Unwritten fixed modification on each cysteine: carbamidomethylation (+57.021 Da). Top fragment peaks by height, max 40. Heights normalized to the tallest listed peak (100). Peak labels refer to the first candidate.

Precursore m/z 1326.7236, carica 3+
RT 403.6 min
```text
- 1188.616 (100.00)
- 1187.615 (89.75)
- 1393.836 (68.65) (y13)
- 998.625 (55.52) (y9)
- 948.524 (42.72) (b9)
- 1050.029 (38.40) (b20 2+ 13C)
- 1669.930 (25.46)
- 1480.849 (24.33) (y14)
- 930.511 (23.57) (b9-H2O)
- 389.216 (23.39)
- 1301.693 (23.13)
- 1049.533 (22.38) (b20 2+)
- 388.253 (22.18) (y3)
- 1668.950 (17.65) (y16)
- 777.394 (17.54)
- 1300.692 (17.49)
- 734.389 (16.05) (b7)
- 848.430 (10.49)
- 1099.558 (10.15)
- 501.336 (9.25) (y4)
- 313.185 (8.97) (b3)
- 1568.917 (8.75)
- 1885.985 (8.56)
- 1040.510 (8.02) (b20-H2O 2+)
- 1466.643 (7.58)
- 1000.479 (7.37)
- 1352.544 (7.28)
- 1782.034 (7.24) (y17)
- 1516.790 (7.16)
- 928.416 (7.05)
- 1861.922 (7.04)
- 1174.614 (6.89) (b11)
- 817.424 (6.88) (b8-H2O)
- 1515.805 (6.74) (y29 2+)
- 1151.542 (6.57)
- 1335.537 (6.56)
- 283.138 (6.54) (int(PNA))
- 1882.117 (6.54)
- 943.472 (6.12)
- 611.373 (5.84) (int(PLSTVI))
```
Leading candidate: IAQQHGVTIPEPEENAAVNVVITSSPNALPLSTVILQK (prob. 90%)
Molecular formula: C176H293N47O57
Cleavages seen: 12 of 37
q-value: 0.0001

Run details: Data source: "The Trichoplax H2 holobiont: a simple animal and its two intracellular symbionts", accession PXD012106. Sample from Trichoplax sp. H2. Conditions of this sample: material: whole animals. The proteins underwent trypsin digestion. Instrument used: Q Exactive. Fragmentation used: HCD.